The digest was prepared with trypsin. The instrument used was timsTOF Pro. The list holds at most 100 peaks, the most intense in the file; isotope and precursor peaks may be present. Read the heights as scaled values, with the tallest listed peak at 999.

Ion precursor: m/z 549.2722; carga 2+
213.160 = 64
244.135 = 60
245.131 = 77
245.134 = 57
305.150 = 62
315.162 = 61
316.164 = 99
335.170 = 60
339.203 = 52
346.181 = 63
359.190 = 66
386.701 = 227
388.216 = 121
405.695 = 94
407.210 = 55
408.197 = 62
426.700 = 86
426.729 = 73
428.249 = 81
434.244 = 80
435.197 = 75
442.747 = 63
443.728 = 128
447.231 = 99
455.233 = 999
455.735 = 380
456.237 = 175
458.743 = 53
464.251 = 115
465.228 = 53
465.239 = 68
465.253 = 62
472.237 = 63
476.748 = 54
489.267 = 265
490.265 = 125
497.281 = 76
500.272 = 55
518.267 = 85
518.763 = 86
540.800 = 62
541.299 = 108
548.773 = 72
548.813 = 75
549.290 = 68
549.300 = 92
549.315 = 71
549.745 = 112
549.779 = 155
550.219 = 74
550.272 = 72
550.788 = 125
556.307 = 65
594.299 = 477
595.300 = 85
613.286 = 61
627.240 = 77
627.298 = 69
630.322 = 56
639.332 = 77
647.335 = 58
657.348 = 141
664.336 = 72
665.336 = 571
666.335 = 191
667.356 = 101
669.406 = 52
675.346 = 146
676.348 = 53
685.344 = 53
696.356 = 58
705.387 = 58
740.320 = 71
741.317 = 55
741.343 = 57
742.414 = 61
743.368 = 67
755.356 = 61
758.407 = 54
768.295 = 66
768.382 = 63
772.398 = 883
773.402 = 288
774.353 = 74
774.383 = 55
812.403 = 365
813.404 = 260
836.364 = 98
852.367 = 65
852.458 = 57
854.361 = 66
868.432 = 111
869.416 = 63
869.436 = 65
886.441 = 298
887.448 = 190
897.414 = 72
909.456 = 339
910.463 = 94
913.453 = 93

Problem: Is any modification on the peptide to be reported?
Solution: No, none to report.

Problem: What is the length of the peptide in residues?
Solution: 10 amino acid residues.

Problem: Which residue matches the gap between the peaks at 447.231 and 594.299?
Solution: The difference is 147.068, which corresponds to phenylalanine (F), residue mass 147.068.

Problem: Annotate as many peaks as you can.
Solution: y3 at 346.181; y4 at 447.231; y5 at 594.299; y6 at 665.336; y7 at 812.403; y8 at 909.456; y8++ at 455.233; int. PFA at 316.164; y8++ isotope at 455.735; y8++ 2nd isotope at 456.237; y5 isotope at 595.300; y6 isotope at 666.335; y7 isotope at 813.404; y8 isotope at 910.463

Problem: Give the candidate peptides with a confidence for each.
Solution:
#1 TSPFAFTGNR | 0.99